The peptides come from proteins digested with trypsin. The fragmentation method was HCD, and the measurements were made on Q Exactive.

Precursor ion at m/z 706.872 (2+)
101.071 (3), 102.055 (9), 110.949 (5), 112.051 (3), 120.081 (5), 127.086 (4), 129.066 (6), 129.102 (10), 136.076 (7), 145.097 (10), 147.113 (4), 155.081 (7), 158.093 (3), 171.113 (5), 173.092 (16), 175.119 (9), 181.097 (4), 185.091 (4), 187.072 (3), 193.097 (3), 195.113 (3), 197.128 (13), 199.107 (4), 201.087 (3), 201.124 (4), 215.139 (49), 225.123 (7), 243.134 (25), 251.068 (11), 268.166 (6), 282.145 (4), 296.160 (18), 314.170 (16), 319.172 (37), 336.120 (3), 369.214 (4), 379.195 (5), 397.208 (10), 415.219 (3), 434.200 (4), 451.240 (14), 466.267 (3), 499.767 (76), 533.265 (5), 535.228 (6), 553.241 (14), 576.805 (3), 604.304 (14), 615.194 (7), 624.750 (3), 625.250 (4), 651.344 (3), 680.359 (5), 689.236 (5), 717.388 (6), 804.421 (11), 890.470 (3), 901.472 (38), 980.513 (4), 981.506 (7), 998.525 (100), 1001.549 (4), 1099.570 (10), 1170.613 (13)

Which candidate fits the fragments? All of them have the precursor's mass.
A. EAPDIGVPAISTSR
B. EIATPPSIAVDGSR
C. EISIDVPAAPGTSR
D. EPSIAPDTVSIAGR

B. Number of matched b and y ions: 2 for A, 16 for B, 3 for C and 1 for D.

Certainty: 0.99
Marked peaks: 175.119 y1 | 319.172 y3 | 434.200 y4 | 533.265 y5 | 604.304 y6 | 717.388 y7 | 804.421 y8 | 901.472 y9 | 451.240 y9++ | 998.525 y10 | 499.767 y10++ | 1099.570 y11 | 1170.613 y12 | 243.134 b2 | 314.170 b3 | 415.219 b4 | 158.093 y1-NH3 | 980.513 y10-H2O | 981.506 y10-NH3 | 576.805 y12-H2O++ | 225.123 b2-H2O | 296.160 b3-H2O | 397.208 b4-H2O | 102.055 a1 | 215.139 a2 | 145.097 int. AT-CO | 155.081 int. AT-H2O | 171.113 int. AV | 173.092 int. AT | 181.097 int. TP-H2O | 185.091 int. PS | 195.113 int. PP | 199.107 int. TP | 201.124 int. SI | 282.145 int. PPS | 369.214 int. PSIA | 466.267 int. PPSIA